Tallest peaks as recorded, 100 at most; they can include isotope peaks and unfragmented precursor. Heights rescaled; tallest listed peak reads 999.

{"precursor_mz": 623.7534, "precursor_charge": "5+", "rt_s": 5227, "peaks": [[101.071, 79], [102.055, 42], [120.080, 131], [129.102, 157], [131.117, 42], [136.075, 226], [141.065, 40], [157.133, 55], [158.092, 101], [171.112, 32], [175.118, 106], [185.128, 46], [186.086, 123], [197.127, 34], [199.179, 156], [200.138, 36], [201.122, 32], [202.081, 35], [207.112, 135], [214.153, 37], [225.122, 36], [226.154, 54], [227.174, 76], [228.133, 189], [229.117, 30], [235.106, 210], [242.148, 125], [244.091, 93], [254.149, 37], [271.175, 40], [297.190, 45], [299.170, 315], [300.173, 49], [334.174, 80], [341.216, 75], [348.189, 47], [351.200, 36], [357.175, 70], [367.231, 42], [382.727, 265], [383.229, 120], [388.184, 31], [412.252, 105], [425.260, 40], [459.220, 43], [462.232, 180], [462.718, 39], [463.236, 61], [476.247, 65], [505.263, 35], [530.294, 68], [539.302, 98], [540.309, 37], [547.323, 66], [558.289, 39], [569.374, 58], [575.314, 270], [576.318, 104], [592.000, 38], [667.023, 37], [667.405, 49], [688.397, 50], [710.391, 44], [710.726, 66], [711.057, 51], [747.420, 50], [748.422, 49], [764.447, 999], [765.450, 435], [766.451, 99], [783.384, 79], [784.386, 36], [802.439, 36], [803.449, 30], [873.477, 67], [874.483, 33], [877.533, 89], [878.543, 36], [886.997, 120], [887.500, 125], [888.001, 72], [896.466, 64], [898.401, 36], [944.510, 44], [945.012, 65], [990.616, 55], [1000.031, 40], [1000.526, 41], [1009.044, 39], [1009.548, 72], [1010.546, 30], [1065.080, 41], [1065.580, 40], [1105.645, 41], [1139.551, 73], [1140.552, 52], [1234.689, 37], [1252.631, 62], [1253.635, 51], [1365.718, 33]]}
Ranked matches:
* YAVQLINALIQDPAKELEDLIPKNHIR - 0.99
Modifications: none | Molecular formula: C141H232N38O41 | Theoretical neutral mass: 3113.7237 Da | Mass error: +2.2 ppm | Cleavages seen: 18 of 26 | Residues the ladder does not order: Y1-A2, I10-Q11, P13-L17, P22-K23, H25-I26
Identified fragments: 101.071 immonium Q | 102.055 immonium E | 136.075 immonium Y | 157.133 internal-AL-CO | 158.092 y1-NH3 | 171.112 internal-AV | 175.118 y1 | 185.128 internal-AL | 186.086 internal-NA | 199.179 internal-LI-CO | 200.138 internal-AK | 201.122 internal-DL-CO | 207.112 a2 | 214.153 internal-QL-CO | 226.154 internal-PK | 227.174 internal-LI | 228.133 internal-VQ | 229.117 internal-DL | 235.106 b2 | 242.148 internal-QL | 244.091 internal-QD | 271.175 y2-NH3 | 297.190 internal-PAK | 299.170 internal-AVQ | 300.173 internal-AVQ 13C | 334.174 b3 | 341.216 internal-VQL | 357.175 internal-IQD | 382.727 y6++ | 383.229 y6++ 13C | 412.252 internal-AVQL | 425.260 y3 | 462.232 b4 | 463.236 b4 13C | 539.302 y4 | 540.309 y4 13C | 547.323 a5 | 558.289 b5-NH3 | 575.314 b5 | 576.318 b5 13C | 688.397 b6 | 710.391 y18+++ | 710.726 y18+++ 13C | 711.057 y18+++ 13C2 | 747.420 y6-NH3 | 748.422 y6-NH3 13C | 764.447 y6 | 765.450 y6 13C | 766.451 y6 13C2 | 802.439 b7 | 803.449 b7 13C | 873.477 b8 | 874.483 b8 13C | 877.533 y7 | 878.543 y7 13C | 886.997 y15++ | 887.500 y15++ 13C | 888.001 y15++ 13C2 | 944.510 y16++ | 945.012 y16++ 13C | 990.616 y8 | 1000.031 y17-NH3++ | 1000.526 y17-NH3++ 13C | 1065.080 y18++ | 1065.580 y18++ 13C | 1105.645 y9 | 1234.689 y10

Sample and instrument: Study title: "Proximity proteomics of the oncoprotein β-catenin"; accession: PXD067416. Organism(s): Homo sapiens. Recorded for this sample: strain: HEK293T; material: cells, streptavidin pull-down of biotinylated proteins; treatment: biotin; dose: 500 µM biotin; time: 3 h biotin labelling; medium: DMEM with 10% fetal bovine serum. Protease for the digest: trypsin. Spectra were acquired by HCD fragmentation; the instrument was LTQ Orbitrap Velos.